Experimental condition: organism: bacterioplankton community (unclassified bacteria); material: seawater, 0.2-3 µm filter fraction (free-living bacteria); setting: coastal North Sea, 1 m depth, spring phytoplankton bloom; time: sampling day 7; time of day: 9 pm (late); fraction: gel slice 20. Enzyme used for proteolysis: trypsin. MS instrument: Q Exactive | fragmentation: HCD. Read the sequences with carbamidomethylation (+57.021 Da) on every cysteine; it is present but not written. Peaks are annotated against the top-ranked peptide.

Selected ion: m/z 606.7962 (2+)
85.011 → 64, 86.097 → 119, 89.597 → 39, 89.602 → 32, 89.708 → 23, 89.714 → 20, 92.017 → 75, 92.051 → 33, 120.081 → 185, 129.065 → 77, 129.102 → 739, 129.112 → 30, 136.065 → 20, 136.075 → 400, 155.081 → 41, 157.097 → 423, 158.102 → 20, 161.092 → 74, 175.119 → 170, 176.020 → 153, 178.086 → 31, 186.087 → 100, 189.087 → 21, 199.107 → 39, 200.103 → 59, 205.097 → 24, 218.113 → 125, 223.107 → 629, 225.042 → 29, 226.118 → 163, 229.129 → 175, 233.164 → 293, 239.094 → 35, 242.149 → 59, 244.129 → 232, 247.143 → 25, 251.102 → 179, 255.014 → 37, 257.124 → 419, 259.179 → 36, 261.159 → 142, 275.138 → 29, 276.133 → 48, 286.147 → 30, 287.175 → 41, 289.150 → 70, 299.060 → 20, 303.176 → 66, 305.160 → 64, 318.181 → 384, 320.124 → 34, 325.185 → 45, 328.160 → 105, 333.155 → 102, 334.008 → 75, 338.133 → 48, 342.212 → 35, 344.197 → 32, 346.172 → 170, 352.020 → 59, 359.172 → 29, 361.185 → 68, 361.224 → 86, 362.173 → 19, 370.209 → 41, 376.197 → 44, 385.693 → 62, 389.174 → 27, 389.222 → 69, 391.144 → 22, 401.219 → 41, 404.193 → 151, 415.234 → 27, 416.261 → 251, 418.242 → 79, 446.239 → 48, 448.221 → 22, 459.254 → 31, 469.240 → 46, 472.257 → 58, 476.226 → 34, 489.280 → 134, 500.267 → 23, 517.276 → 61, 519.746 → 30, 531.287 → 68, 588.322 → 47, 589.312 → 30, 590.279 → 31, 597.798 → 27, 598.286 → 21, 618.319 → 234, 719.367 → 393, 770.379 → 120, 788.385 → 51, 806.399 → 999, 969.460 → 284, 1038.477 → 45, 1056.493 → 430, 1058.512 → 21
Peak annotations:
ion	m/z
y1	175.119
y2	303.176
y3	416.261
y4	531.287
y5	618.319
y6	719.367
y7	806.399
y8	969.460
y9	1056.493
b2	157.097
b3	244.129
b10	1038.477
y2-NH3	286.147
y7-H2O	788.385
y8-H2O++	476.226
y9-H2O++	519.746
b3-H2O	226.118
a2	129.102
p-NH3++	598.286
internal-ST-CO	161.092
internal-ST	189.087
internal-SY-CO	223.107
internal-IQ	242.149
internal-SY	251.102
internal-SYS-H2O	320.124
internal-SYS	338.133
internal-STSD	391.144
imm(L/I)	86.097
imm(R)	129.112
imm(Y)	136.075
b2 iso1	158.102
Top hit: GVSYSTSDIQR
Confidence: 0.99
PTMs: none; Error: -0.3 ppm; Matched intensity: 55%; Cleavages seen: 9 of 10; Stretches of unproven order: G1-V2